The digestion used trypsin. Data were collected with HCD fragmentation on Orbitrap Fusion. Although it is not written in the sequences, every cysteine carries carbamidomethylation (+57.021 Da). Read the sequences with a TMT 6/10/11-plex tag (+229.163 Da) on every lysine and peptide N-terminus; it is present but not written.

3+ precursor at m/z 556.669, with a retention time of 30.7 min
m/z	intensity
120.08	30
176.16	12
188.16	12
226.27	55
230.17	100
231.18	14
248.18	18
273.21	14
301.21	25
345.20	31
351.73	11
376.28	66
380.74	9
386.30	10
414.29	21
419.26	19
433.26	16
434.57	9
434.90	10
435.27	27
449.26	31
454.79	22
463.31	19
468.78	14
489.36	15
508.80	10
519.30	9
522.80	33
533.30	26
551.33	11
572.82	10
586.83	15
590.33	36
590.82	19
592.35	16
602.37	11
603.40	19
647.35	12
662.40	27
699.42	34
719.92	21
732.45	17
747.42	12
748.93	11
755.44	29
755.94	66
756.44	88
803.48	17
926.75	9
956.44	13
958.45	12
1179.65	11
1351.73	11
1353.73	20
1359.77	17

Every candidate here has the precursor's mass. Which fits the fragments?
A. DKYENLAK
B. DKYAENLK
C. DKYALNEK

Answer B: DKYAENLK.

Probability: 99%
Annotated peaks: whole tag = 230.17, whole tag isotope = 231.18, b1 = 345.20, b2++ = 351.73, y1 = 376.28, b3++ = 433.26, b4++ = 468.78, y2 = 489.36, b5++ = 533.30, b6++ = 590.33, y3 = 603.40, y7++ = 662.40, y4 = 732.45, y5 = 803.48, b6 = 1179.65